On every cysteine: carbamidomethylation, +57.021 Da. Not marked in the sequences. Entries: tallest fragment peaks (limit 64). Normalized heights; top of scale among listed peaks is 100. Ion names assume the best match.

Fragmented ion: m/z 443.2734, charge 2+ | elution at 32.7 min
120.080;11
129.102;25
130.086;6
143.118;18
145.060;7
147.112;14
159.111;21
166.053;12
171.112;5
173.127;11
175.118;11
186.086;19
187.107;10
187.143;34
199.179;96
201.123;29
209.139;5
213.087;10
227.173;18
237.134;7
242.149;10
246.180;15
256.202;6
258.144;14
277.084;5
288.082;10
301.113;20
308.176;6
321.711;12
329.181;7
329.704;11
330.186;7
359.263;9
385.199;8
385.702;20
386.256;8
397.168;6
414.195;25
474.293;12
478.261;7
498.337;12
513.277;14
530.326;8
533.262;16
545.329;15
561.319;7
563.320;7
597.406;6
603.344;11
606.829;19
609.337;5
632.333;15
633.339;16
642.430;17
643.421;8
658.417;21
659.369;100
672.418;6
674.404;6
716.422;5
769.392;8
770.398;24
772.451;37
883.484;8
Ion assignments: 129.102 y1-H2O; 130.086 y1-NH3; 147.112 y1; 199.179 a2; 227.173 b2; 246.180 y2; 301.113 internal NAD; 330.186 y6(2+); 359.263 y3; 414.195 internal LNAD; 474.293 y4; 545.329 y5; 659.369 y6; 772.451 y7
Proposed sequence: LLNADIVK
Certainty: firm, 99%
Mods: none
Chemical formula: C40H72N10O12
Precursor error: -1.0 ppm
Share of listed intensity explained: 41%
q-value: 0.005
Protein: Hydroxysteroid dehydrogenase-like protein 2 (dhs-6, Q09979)
Measured neutral mass: 884.532 Da

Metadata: Source species: Caenorhabditis elegans. Sample conditions: material: embryos; treatment: heat stress (26 °C); extract: GFP-Trap immunoprecipitation. Digestion: trypsin. Spectra from Orbitrap Exploris 480, fragmentation method HCD.